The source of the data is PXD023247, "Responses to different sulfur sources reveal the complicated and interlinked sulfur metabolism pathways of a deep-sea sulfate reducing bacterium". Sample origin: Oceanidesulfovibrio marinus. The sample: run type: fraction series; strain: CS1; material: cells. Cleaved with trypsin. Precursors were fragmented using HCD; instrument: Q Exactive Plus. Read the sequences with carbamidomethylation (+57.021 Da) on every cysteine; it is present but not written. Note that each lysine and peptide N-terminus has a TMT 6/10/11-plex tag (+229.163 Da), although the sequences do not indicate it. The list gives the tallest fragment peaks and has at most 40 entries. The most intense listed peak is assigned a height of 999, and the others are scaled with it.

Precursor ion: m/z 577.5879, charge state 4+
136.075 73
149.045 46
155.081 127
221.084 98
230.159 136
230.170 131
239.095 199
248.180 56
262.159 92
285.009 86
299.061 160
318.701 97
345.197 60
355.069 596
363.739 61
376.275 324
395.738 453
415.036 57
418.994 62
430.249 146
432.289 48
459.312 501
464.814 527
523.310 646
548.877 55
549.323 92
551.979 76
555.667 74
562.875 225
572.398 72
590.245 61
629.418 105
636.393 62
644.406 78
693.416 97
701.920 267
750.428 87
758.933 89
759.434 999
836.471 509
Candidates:
1. DLLKPVYDDPGIM[Oxidation]K: 99%
Modified residues: oxidation on M13
Molecular formula: C97[13C]12H178N19[15N]3O29S
Explained intensity: 75%
Bonds covered: 10 of 13
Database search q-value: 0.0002
Taxon: Oceanidesulfovibrio marinus
Precursor neutral mass: 2306.322 Da
Stretches of unproven order: L2-K4, P5-V6
Explained peaks: immonium Y = 136.075; int(PG) = 155.081; y2-64^2+ = 230.159; whole tag = 230.170; y2^2+ = 262.159; y3^2+ = 318.701; b1 = 345.197; y5-64^2+ = 363.739; y1 = 376.275; y5^2+ = 395.738; y2-64 = 459.312; b4^2+ = 464.814; y2 = 523.310; b6^2+ = 562.875; y3-64 = 572.398; int(PVYDD) = 590.245; y4-64 = 629.418; y3 = 636.393; b7^2+ = 644.406; y4 = 693.416; b8^2+ = 701.920; b9-18^2+ = 750.428; b9^2+ = 759.434; b11^2+ = 836.471